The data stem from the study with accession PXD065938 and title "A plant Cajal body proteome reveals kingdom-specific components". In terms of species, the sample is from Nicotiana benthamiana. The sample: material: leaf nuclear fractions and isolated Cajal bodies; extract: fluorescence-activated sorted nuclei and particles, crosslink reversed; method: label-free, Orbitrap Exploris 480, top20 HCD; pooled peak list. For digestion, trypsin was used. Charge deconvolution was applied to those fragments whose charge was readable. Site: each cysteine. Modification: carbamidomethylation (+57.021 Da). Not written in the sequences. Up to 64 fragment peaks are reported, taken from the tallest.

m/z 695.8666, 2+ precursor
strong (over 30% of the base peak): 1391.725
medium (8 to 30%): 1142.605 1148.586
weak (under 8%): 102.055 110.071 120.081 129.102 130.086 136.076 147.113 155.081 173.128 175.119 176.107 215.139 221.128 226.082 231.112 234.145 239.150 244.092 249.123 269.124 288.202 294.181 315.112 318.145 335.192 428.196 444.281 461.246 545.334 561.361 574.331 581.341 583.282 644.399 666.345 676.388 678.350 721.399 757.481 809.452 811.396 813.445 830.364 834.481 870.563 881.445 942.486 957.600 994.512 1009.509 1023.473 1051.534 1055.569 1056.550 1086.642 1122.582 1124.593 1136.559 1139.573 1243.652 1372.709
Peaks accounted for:
102.055,immonium E
110.071,immonium H
120.081,immonium F
129.102,y1-H2O
130.086,y1-NH3
147.113,y1
221.128,a2
231.112,b2-H2O
234.145,y2
249.123,b2
318.145,b3-H2O
335.192,y3
561.361,y5
676.388,y6
813.445,y7
830.364,b7
942.486,y8
1055.569,y9
1124.593,y10-H2O
1139.573,b10-H2O
1142.605,y10
1243.652,y11
First choice: FTSLEHDLLTSK
Probability: 99%
Mods: none | Elemental formula: C62H99N15O21 | Calculated mass: 1389.7140 Da | Precursor mass error: +3.3 ppm | Backbone bonds with an ion: 10 of 11 | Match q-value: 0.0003 | Observed mass: 1389.719 Da | Order taken from the database: none